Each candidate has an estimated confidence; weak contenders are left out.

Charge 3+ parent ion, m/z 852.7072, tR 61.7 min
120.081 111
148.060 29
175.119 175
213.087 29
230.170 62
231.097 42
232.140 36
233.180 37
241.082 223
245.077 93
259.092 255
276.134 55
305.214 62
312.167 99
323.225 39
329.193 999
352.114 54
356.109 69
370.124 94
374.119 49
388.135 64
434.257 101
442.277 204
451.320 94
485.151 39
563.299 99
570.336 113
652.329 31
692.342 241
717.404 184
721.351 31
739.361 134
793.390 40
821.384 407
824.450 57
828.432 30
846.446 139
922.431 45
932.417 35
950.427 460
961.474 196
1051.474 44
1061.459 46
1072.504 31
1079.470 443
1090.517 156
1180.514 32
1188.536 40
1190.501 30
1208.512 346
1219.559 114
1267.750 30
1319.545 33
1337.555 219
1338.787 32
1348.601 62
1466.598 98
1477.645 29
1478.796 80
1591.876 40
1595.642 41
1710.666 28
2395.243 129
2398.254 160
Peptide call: (tmtpro)-EEEEEEEEEEDEFQIPGR - 99%
Chemical formula: C100[13C]7H159N23[15N]2O47
Calculated mass: 2555.0996 Da
Mass error: +0.1 ppm
Matched intensity: 85%
Species: Rattus norvegicus
Neutral mass: 2555.100 Da
Order taken from the database: none
Ions assigned:
ion	m/z
y3	329.193
b5	950.427
b6	1079.470
b4	821.384
b7	1208.512
EE internal	259.092
b3	692.342
EE-H2O internal	241.082
b8	1337.555
y4	442.277
y8	961.474
y6	717.404
y1	175.119
y9	1090.517
y7	846.446
y10	1219.559
y5	570.336
imm. F	120.081
b1	434.257
b2	563.299
y3-NH3	312.167
b9	1466.598
EEE-H2O internal	370.124
ED internal	245.077
EED-H2O internal	356.109
EEE internal	388.135
y11	1348.601
cleaved tag	305.214
FQ internal	276.134
EED internal	374.119
b6-H2O	1061.459
a5	922.431
a6	1051.474
EE-CO internal	231.097
b10	1595.642
a4	793.390
y2	232.140
b5-H2O	932.417
b8-H2O	1319.545
a7	1180.514
y9-H2O	1072.504
b7-H2O	1190.501
y7-H2O	828.432
y12	1477.645
b11	1710.666

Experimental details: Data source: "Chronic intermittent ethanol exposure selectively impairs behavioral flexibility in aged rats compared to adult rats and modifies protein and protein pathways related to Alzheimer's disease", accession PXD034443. Sampled organism(s): Rattus norvegicus. Sample conditions: material: hippocampus; time: aged (70 weeks old at start); tmt mix: ethanol gavage and water gavage rats; fraction: 18. Proteins were subjected to digestion with trypsin. Mass spectrometer: Q Exactive HF.